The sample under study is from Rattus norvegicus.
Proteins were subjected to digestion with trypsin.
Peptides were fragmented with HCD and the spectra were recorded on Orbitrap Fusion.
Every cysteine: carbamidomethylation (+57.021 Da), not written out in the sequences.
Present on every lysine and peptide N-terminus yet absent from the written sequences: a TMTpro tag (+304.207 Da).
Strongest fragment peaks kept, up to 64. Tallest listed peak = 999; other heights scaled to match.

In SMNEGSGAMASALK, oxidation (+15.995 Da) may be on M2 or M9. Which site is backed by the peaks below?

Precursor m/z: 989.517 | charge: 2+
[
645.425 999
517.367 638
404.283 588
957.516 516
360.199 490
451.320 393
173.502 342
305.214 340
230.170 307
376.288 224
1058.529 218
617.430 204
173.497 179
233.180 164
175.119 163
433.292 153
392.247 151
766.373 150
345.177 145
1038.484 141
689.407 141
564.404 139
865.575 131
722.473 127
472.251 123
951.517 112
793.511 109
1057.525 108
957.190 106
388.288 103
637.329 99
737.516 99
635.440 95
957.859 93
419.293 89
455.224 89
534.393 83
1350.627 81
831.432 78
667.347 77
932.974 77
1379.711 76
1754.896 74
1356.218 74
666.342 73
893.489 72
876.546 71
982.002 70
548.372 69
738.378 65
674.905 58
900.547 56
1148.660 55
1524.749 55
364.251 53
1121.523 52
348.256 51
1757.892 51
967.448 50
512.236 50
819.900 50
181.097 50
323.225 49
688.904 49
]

The ion evidence from b3 at 637.329, b4 at 766.373 and b8 at 1038.484 matches a modified M9 and not a modification on M2. So it is M9: SMNEGSGAM[+15.9949]ASALK.

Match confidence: almost certain, 99%
Annotation: [(305.214, "cleaved tag"), (364.251, "a1"), (392.247, "b1"), (451.320, "y1"), (564.404, "y2"), (617.430, "y3-H2O"), (635.440, "y3"), (637.329, "b3"), (722.473, "y4"), (738.378, "a4"), (766.373, "b4"), (793.511, "y5"), (876.546, "y6-CH4SO"), (957.516, "parent-CH4SO++"), (967.448, "b7"), (1038.484, "b8"), (1121.523, "b9-CH4SO"), (1148.660, "y10-CH4SO"), (1350.627, "b12-CH4SO")]